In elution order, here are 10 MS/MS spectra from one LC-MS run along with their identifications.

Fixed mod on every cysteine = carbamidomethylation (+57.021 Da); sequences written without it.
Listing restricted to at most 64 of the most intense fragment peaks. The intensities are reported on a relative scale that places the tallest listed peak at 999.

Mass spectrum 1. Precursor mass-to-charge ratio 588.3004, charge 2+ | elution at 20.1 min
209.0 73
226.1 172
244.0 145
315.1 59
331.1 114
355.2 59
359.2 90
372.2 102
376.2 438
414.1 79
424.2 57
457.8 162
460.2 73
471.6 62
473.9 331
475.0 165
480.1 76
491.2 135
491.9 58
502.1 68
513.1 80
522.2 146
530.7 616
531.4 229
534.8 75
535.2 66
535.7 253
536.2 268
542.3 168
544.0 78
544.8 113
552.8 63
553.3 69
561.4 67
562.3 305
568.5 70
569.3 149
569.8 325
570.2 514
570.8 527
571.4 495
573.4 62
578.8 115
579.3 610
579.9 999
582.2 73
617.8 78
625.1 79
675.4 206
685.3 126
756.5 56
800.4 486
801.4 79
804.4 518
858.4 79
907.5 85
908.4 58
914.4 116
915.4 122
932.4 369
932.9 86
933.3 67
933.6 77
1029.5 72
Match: DKQELADTQK [0.99]
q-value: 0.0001
Labelled peaks: 530.7 [y9++], 579.3 [precursor-H2O++], 804.4 [y7], 800.4 [b7], 376.2 [y3], 932.4 [y8], 562.3 [y5], 675.4 [y6], 226.1 [b2-H2O], 457.8 [y8-H2O++], 244.0 [b2], 491.2 [y4], 685.3 [b6], 915.4 [y8-NH3], 914.4 [y8-H2O], 372.2 [b3], 359.2 [y3-NH3], 801.4 [b7 isotope], 1029.5 [b9], 355.2 [b3-NH3]

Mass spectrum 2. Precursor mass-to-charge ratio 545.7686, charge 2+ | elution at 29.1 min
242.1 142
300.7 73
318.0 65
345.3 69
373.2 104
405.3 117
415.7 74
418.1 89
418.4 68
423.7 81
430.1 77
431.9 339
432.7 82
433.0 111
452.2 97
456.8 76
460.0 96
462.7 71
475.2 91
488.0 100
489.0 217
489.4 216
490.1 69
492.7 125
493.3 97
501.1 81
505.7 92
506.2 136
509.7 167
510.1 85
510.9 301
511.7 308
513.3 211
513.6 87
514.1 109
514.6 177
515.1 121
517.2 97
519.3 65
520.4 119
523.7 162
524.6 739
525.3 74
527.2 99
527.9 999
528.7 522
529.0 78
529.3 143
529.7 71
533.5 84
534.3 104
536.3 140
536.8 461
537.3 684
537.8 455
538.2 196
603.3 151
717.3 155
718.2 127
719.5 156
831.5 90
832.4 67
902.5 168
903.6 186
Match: STALDPTEEK [0.99]
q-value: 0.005
Labelled peaks: 536.8 [precursor-H2O++], 902.5 [y8], 603.3 [y5], 242.1 [b3-H2O], 506.2 [y4], 405.3 [y3], 373.2 [b4], 831.5 [y7], 345.3 [a4]

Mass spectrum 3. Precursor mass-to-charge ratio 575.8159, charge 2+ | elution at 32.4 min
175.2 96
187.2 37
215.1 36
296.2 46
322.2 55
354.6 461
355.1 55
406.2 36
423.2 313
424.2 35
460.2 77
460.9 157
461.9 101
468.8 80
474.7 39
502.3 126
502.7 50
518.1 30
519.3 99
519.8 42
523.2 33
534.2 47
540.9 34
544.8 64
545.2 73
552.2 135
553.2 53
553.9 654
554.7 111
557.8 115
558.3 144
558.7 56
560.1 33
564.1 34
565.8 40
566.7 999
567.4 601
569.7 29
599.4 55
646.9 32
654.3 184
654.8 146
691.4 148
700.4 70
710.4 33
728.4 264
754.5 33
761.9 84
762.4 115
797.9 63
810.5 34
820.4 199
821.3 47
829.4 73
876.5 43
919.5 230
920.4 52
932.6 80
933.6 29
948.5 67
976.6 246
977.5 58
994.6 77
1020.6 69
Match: LTVERETFR [0.99]
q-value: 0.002
Labelled peaks: 566.7 [precursor-H2O++], 354.6 [y5++], 423.2 [y3], 728.4 [b6], 976.6 [b8], 919.5 [y7-NH3], 820.4 [y6-NH3], 691.4 [y5-NH3], 552.2 [y4], 519.3 [y8++], 175.2 [y1], 468.8 [y7++], 829.4 [b7], 700.4 [a6], 1020.6 [y8-NH3], 977.5 [b8 isotope], 599.4 [b5], 322.2 [y2], 553.2 [y4 isotope], 920.4 [y7-NH3 isotope], 821.3 [y6-NH3 isotope], 296.2 [b3-H2O], 187.2 [a2], 215.1 [b2], 424.2 [y3 isotope], 710.4 [b6-H2O]

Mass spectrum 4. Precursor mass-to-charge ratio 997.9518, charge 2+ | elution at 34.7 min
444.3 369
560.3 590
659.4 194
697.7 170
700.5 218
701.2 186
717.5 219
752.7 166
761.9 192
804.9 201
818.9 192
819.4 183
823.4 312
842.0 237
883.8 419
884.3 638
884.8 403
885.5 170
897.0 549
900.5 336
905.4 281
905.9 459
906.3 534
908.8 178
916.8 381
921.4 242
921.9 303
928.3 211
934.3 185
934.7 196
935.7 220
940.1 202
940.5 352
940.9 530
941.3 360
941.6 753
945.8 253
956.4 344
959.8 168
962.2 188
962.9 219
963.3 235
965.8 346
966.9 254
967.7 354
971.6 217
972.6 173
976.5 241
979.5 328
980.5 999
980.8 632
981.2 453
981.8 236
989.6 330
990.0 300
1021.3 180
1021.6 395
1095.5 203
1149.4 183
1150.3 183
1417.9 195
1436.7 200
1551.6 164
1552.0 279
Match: IMNDKDEESKMVMPGDR [0.90]
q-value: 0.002
Labelled peaks: 941.6 [y16++], 444.3 [y4], 717.5 [b6], 700.5 [b6-NH3], 818.9 [y14++], 1149.4 [y10], 1551.6 [b13]

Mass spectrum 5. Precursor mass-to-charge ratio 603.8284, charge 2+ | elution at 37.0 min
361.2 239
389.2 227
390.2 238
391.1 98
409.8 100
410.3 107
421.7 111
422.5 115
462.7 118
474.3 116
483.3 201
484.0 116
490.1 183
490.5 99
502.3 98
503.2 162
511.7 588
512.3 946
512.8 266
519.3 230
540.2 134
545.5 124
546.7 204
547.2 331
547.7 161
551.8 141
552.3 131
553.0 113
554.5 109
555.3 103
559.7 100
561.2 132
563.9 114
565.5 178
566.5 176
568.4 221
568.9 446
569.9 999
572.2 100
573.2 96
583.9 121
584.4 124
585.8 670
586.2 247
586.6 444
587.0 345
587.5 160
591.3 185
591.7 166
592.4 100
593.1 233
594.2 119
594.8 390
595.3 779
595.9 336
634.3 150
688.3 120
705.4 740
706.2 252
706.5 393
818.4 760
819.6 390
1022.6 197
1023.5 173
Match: ALGFIADEKSR [0.99]
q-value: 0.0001
Labelled peaks: 818.4 [y7], 705.4 [y6], 511.7 [y9++], 819.6 [y7 isotope], 594.8 [precursor-H2O++], 361.2 [a4], 390.2 [y3], 519.3 [y4], 389.2 [b4], 568.4 [y10++], 483.3 [y8++], 1022.6 [y9], 634.3 [y5], 409.8 [y7++], 502.3 [b5]

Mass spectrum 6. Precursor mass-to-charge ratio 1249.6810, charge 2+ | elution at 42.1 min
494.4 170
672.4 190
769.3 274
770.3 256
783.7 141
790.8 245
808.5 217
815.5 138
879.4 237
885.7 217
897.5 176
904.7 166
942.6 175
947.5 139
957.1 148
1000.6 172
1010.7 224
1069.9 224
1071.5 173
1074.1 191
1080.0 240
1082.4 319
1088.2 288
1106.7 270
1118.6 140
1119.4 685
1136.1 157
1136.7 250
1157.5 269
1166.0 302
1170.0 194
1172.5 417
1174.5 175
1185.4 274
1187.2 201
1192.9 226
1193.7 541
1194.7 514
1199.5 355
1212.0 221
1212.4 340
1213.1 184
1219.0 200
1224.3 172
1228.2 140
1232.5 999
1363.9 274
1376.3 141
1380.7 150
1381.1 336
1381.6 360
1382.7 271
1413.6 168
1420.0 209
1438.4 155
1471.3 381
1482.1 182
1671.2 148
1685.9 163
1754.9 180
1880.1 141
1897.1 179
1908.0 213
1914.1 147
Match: TPAASSASAATTTPATLTKPVGVNVGK [0.90]
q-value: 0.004
Labelled peaks: 1199.5 [y26++], 1212.4 [y12], 1381.1 [y14], 769.3 [y8], 879.4 [y9-H2O], 672.4 [y7], 1754.9 [y18], 897.5 [y9], 957.1 [y20++], 1118.6 [b13], 815.5 [b10]

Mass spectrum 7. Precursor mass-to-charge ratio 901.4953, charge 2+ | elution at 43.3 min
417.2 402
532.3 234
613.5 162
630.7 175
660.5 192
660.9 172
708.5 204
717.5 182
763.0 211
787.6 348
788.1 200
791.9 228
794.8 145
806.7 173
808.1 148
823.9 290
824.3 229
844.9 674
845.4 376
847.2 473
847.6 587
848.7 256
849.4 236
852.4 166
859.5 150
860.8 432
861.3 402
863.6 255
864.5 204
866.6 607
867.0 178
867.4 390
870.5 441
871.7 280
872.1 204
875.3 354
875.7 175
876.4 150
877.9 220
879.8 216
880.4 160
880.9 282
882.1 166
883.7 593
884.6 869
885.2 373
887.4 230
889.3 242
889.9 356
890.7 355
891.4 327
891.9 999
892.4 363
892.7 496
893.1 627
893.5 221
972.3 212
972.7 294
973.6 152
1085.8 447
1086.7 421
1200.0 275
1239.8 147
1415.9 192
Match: GTASASEILAGALKDNKR [0.90]
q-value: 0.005
Labelled peaks: 1085.8 [y10], 417.2 [y3], 892.4 [precursor-H2O++], 972.7 [y9], 532.3 [y4], 660.5 [y5], 717.5 [b8], 973.6 [y9 isotope]

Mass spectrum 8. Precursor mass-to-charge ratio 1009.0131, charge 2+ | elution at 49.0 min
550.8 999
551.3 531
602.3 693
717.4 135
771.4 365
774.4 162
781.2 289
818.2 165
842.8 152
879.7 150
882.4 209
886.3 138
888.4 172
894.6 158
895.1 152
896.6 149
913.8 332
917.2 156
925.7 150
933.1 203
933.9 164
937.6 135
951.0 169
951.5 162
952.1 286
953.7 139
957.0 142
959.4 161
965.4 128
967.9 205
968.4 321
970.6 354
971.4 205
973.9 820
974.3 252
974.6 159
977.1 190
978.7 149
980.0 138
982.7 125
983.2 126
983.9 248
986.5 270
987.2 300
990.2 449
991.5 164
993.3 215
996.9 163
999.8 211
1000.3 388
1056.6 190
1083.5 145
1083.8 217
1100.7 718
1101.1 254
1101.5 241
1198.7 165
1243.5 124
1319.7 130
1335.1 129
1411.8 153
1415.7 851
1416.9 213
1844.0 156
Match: VCSELNVDGLRGDIVTNR [0.90]
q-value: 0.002
Labelled peaks: 550.8 [y10++], 1415.7 [b13], 1100.7 [y10], 602.3 [y5], 1000.3 [precursor-H2O++], 771.4 [y14++], 1416.9 [b13 isotope], 1198.7 [y11-NH3], 774.4 [y7], 974.6 [b9], 917.2 [b8], 1411.8 [y13-NH3], 879.7 [y16++], 717.4 [y6], 1243.5 [b11]

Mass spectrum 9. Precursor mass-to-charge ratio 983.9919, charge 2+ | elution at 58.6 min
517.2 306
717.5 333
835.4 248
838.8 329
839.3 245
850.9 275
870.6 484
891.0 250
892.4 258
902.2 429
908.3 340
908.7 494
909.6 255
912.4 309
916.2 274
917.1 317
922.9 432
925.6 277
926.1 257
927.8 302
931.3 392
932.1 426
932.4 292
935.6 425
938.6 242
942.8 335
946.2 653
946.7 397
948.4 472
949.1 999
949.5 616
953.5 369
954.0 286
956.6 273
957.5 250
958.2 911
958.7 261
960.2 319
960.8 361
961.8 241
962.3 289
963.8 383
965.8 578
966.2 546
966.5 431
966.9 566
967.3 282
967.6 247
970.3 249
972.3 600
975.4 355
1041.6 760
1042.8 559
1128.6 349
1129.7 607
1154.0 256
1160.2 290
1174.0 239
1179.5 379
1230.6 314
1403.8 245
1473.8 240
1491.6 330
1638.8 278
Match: NNTFSSSTSPINSLLAEGK [0.90]
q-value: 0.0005
Labelled peaks: 1041.6 [y10], 975.4 [precursor-H2O++], 1128.6 [y11], 717.5 [y7], 517.2 [y5], 1403.8 [y14], 839.3 [b8], 1473.8 [y15-NH3]

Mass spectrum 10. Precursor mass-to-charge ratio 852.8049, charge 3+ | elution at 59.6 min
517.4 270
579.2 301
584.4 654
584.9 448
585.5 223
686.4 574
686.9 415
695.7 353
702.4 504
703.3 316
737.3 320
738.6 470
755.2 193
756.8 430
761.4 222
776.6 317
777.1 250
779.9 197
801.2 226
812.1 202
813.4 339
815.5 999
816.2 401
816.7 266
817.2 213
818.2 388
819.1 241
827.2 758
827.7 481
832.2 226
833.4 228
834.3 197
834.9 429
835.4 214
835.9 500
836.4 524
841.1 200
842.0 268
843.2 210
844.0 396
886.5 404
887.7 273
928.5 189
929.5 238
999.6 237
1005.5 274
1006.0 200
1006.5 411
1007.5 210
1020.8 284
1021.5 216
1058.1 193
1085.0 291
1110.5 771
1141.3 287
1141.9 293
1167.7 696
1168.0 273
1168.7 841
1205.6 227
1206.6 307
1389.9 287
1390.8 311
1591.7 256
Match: LESSLKLYAPESAPALALNAQIEK [0.90]
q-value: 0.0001
Labelled peaks: 815.5 [y7], 1167.7 [y11], 584.4 [y11++], 836.4 [b16++], 702.4 [y6], 886.5 [y8], 695.7 [b13++], 776.6 [y15++], 1390.8 [b13 isotope], 1085.0 [b21++], 1141.3 [b22++], 1389.9 [b13], 1020.8 [b20++], 1005.5 [b9], 887.7 [y8 isotope], 517.4 [y4], 999.6 [y9], 1205.6 [b23++], 812.1 [y16++], 779.9 [b15++], 928.5 [b18++]

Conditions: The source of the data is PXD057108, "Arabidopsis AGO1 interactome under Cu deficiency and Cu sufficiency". The sample was taken from Arabidopsis thaliana. Recorded for this sample: strain: Col-0; material: seedlings; time: 12 days growth; extract: Strep-Tactin affinity purification of TST-AGO1 complexes. enzyme=trypsin. Spectra were recorded on Orbitrap Fusion using CID fragmentation. MS2 resolution: low (0.5 m/z tolerance).